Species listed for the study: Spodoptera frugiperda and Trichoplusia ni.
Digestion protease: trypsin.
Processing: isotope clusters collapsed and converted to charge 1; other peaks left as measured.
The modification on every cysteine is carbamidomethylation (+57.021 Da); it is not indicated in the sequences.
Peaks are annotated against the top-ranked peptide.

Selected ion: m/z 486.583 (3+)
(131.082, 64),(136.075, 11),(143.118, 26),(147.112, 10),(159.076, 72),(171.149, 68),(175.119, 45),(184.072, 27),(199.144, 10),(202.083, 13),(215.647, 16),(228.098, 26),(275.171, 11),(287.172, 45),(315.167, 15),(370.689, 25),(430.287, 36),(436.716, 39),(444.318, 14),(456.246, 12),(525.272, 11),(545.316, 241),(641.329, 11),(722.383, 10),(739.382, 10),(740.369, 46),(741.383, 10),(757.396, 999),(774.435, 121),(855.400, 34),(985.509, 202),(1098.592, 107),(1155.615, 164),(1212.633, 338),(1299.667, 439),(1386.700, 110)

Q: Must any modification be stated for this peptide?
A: No modification to report.

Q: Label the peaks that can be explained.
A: 131.082 is a2; 159.076 is b2; 175.119 is y1; 184.072 is internal SGG-H2O; 202.083 is internal SGG; 215.647 is y3 2+; 228.098 is b3-H2O; 315.167 is internal SGGI; 370.689 is y6-NH3 2+; 430.287 is y3; 436.716 is y7 2+; 545.316 is y4; 641.329 is y12-H2O 2+; 739.382 is y6-H2O; 740.369 is y6-NH3; 757.396 is y6; 855.400 is y7-NH3; 985.509 is y8; 1098.592 is y9; 1155.615 is y10; 1212.633 is y11; 1299.667 is y12; 1386.700 is y13

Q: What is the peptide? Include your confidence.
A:
1. ASSGGILDPDDRVR - firm

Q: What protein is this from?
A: Partitioning defective 3 homolog isoform X1 (LOC118266729, A0A9R0D0V9, Spodoptera frugiperda), residues 54 to 67; the same sequence is also encoded elsewhere (other genes: 2).

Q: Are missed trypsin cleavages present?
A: After R12; 1 in total.